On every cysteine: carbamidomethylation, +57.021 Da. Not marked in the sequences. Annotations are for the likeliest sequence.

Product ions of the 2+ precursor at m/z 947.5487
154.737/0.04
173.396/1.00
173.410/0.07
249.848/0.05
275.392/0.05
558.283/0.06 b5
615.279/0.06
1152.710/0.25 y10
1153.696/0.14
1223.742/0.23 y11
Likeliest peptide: SLEDLIAPEVVLLVLDR
ID confidence: about even
Other contenders: none
Measured neutral mass: 1893.083 Da

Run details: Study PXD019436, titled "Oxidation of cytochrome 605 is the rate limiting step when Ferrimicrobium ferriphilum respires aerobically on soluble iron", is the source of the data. Species: Ferrimicrobium acidiphilum DSM 19497. Experimental condition: run type: fraction series; strain: DSM 19497; material: cells; fraction: basic reverse phase fraction 02. Enzyme: trypsin. These are HCD spectra acquired on Orbitrap Fusion.